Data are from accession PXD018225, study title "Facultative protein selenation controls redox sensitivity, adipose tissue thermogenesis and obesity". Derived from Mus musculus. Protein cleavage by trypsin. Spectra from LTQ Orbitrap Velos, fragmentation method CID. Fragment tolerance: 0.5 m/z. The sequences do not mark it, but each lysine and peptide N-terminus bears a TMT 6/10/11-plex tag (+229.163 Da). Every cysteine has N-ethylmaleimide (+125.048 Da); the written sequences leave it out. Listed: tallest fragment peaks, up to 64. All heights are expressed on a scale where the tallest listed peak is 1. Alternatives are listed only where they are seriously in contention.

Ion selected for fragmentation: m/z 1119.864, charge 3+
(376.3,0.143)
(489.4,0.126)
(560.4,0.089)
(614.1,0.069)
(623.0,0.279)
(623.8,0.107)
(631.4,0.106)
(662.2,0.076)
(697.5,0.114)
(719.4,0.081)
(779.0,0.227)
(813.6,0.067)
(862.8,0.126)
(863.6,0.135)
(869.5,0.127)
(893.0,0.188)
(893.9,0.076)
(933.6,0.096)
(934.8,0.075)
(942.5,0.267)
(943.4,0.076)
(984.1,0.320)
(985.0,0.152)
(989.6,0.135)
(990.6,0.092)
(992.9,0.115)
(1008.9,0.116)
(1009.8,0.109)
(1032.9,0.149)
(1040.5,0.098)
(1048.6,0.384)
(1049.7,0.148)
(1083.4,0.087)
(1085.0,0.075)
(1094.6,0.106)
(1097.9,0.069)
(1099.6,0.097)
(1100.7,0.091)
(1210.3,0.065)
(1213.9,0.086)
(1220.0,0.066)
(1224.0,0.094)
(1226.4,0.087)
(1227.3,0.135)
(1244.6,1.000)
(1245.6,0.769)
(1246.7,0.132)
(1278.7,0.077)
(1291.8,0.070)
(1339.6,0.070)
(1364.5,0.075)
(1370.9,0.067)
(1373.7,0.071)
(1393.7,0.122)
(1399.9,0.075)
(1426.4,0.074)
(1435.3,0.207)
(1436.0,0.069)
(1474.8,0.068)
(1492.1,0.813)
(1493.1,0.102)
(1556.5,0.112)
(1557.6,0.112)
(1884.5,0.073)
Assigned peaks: y1 = 376.3; y2 = 489.4; y3 = 560.4; y4 = 631.4; y8 = 989.6; y11 = 1244.6; y11 2+ = 623.0; y12 = 1373.7; y13 = 1474.8; b4 = 719.4; b7 = 1094.6; b9 = 1393.7; b9 2+ = 697.5; b12 2+ = 942.5; b13 2+ = 992.9; b18 2+ = 1213.9; b22 2+ = 1399.9; b23 2+ = 1435.3; b24 2+ = 1492.1; b12-H2O 2+ = 933.6; b13-H2O 2+ = 984.1; b14-H2O 2+ = 1048.6; y8 iso1 = 990.6; y11 iso1 = 1245.6
Possible peptides:
1. MTEQPM[Oxidation]MCAYCVTEPSAGSDVAAIK - toss-up
2. MTEQPMM[Oxidation]CAYCVTEPSAGSDVAAIK - toss-up
3. M[Oxidation]TEQPMMCAYCVTEPSAGSDVAAIK - long shot
The peaks do not settle the modification site.
Source protein: Medium-chain specific acyl-CoA dehydrogenase, mitochondrial (Acadm, P45952)
Taxon: Mus musculus